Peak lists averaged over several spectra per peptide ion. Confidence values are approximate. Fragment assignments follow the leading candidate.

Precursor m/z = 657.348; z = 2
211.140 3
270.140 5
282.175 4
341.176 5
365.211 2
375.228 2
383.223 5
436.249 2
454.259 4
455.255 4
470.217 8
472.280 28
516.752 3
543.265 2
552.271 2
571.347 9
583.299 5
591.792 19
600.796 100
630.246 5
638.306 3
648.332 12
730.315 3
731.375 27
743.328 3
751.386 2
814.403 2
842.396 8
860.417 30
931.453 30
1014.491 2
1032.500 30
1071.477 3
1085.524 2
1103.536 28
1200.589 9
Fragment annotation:
| m/z | ion |
|---|---|
| 375.228 | y3 |
| 472.280 | y4 |
| 571.347 | y5 |
| 731.375 | y6 |
| 860.417 | y7 |
| 931.453 | y8 |
| 1032.500 | y9 |
| 516.752 | y9²⁺ |
| 1103.536 | y10 |
| 552.271 | y10²⁺ |
| 1200.589 | y11 |
| 600.796 | y11²⁺ |
| 211.140 | b2 |
| 282.175 | b3 |
| 383.223 | b4 |
| 454.259 | b5 |
| 583.299 | b6 |
| 743.328 | b7 |
| 842.396 | b8 |
| 455.255 | y4-NH3 |
| 1014.491 | y9-H2O |
| 1085.524 | y10-H2O |
| 543.265 | y10-H2O²⁺ |
| 591.792 | y11-H2O²⁺ |
| 365.211 | b4-H2O |
| 436.249 | b5-H2O |
| 814.403 | a8 |
| 648.332 | parent-H2O²⁺ |
| 270.140 | internal-PAT |
| 341.176 | internal-PATA |
| 470.217 | internal-PATAE |
| 630.246 | internal-PATAEC[Carbamidomethyl] |
Peptide candidates:
- IPATAEC[Carbamidomethyl]VPSIR, probability 99%
Modified residues: carbamidomethylation on C7
Formula: C56H96N16O18S
Intensity explained: 97%
Bond coverage: 9 of 11
Order not fixed by the main ion series: S10-R12

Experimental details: The material is from Zea mays. The fragmentation method was CID.